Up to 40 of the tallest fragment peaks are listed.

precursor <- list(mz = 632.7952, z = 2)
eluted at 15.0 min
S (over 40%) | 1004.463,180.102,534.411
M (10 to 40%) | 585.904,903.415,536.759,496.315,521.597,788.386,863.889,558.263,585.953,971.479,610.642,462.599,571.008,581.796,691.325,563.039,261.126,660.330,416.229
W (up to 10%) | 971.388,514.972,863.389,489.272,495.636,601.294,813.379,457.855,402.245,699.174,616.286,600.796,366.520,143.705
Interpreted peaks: [(402.245, "y3 +QVR"), (660.330, "y5 +EE"), (788.386, "y6 +Q"), (903.415, "y7 +D"), (1004.463, "y8 +T"), (261.126, "b2 +LM[+15.9949]"), (600.796, "precursor-CH4SO²⁺"), (601.294, "precursor-CH4SO²⁺ isotope")]
Top hit: LM[+15.9949]TDQEEQVR - 0.99
Mods: oxidation on M2; Backbone bonds with an ion: 5 of 9; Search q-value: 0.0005; Taxon: Spironucleus salmonicida; Measured neutral mass: 1263.576 Da; Stretches of unproven order: L1-M2, Q8-R10

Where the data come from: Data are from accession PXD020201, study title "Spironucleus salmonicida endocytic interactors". Species: Spironucleus salmonicida. Experimental condition: extract: native anti-HA co-immunoprecipitation eluate. The sample was digested using trypsin. These spectra were measured on Orbitrap Fusion Lumos.